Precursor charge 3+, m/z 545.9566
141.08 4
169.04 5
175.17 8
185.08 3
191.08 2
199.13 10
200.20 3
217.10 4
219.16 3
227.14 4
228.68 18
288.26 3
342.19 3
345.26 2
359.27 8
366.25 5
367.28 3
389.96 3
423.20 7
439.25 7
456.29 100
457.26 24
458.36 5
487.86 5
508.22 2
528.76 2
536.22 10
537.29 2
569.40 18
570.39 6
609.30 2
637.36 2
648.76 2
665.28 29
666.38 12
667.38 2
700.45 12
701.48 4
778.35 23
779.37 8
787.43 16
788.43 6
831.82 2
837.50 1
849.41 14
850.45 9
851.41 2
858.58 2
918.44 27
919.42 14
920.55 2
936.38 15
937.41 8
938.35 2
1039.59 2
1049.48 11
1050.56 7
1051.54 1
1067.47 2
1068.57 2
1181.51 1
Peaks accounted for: {"175.17": "y1 +R", "288.26": "y2 +L", "359.27": "y3 +A", "456.29": "y4 +P", "228.68": "y4^2", "569.40": "y5 +I", "700.45": "y6 +M", "787.43": "y7 +S", "858.58": "y8 +A", "366.25": "b3 +[Acetyl]-GEH", "423.20": "b4 +G", "536.22": "b5 +L", "665.28": "b6 +E", "778.35": "b7 +L", "389.96": "b7^2", "849.41": "b8 +A", "936.38": "b9 +S", "1067.47": "b10 +M", "342.19": "y3-NH3", "439.25": "y4-NH3", "918.44": "b9-H2O", "1049.48": "b10-H2O", "508.22": "a5", "457.26": "y4 isotope", "537.29": "b5 isotope", "570.39": "y5 isotope", "666.38": "b6 isotope", "701.48": "y6 isotope", "779.37": "b7 isotope", "788.43": "y7 isotope", "850.45": "b8 isotope", "919.42": "b9-H2O isotope", "937.41": "b9 isotope", "1050.56": "b10-H2O isotope"}
Top hit: [Acetyl]-GEHGLELASMIPALR
Posterior probability: 99%
Chemical formula: C71H118N20O22S; Error: +1.8 ppm; Protein match: Serine/threonine-protein kinase ATR (ATR, Q13535); Position in protein: 2-16; Protein's organism: Homo sapiens; Precursor neutral mass: 1634.848 Da; Residues whose order the peaks leave open: G1-H3

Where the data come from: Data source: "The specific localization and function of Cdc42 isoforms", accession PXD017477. Biological source: Homo sapiens. The study asks whether the two splice isoforms of CDC42, the ubiquitous (CDC42u) and the brain isoform (CDC42b), bind different partners. GFP-tagged constitutively active forms of each isoform, and a GFP-only control, were expressed in HEK cells and pulled down with GFP-Trap beads. Co-precipitated proteins were identified by LC-MS/MS with 4 replicates per condition. Conditions of this sample: strain: HEK; material: cell lysate; extract: GFP-Trap immunoprecipitation, on-bead trypsin/LysC digest; time: 2 days after transfection. Cleavage enzyme: trypsin. Setup: Orbitrap Fusion, HCD. Fragments were measured at unit resolution, so match them within 0.5 m/z.